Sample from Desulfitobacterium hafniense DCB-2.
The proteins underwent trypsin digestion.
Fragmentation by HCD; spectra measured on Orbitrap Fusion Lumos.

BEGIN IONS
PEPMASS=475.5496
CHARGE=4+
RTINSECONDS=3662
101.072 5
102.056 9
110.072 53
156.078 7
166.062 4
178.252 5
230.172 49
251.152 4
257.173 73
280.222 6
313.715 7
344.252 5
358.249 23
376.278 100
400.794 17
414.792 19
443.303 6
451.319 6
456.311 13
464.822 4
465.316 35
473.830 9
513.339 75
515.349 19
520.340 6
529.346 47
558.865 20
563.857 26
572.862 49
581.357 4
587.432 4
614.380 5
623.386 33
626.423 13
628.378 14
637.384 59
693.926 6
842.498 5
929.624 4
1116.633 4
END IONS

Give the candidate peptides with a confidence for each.
* (tmt)-K(tmt)QITQSEIHK(tmt) (very high, 99%)

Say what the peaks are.
- imm. Q, 101.07
- imm. E, 102.06
- imm. H, 110.07
- whole tag, 230.17
- int. IH, 251.15
- y2²⁺, 257.17
- y3²⁺, 313.72
- b2²⁺, 358.25
- y1, 376.28
- b3²⁺, 414.79
- b4-H2O²⁺, 456.31
- b4²⁺, 465.32
- y2, 513.34
- b5-H2O²⁺, 520.34
- b5²⁺, 529.35
- b6-H2O²⁺, 563.86
- b6²⁺, 572.86
- b1, 587.43
- y3, 626.42
- b7-H2O²⁺, 628.38
- b7²⁺, 637.38
- b8²⁺, 693.93
- y5, 842.50
- b4, 929.62

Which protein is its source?
Transcriptional regulator, LysR family (Dhaf_1826, B8FQH9), residues 191 to 200.

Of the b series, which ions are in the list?
b1, b2, b3, b4, b5, b6, b7 and b8.